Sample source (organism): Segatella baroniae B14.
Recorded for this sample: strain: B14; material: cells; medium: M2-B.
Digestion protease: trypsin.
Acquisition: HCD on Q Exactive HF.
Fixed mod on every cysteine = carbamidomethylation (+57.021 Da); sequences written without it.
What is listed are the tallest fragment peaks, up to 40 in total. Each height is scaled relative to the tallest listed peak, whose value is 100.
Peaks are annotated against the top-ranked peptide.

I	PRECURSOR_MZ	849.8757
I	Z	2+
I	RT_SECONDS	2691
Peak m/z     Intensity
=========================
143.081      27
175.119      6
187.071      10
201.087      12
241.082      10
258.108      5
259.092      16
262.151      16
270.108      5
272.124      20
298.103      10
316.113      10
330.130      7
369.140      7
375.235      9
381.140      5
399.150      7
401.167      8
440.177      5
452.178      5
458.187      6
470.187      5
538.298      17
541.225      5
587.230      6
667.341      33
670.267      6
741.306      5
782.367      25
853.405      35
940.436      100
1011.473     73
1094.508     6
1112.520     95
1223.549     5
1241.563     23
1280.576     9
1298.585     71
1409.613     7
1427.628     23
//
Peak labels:
175.119  y1
262.151  y2
375.235  y3
538.298  y4
667.341  y5
782.367  y6
853.405  y7
940.436  y8
1011.473  y9
1112.520  y10
1241.563  y11
1298.585  y12
1427.628  y13
143.081  b2
272.124  b3
401.167  b4
458.187  b5
587.230  b6
1094.508  y10-H2O
1223.549  y11-H2O
1280.576  y12-H2O
1409.613  y13-H2O
440.177  b5-H2O
670.267  b7-H2O
741.306  b8-H2O
187.071  int(EG)
201.087  int(AE)
241.082  int(EE-H2O)
259.092  int(EE)
298.103  int(EEG-H2O)
316.113  int(EEG)
330.130  int(AEE)
Assignment: AAEEGETASADEYISR (99%)
PTMs: none; Elemental formula: C69H107N19O31; Theoretical neutral mass: 1697.7380 Da; Protein's organism: Segatella baroniae; Precursor neutral mass: 1697.737 Da; Residues whose order the peaks leave open: none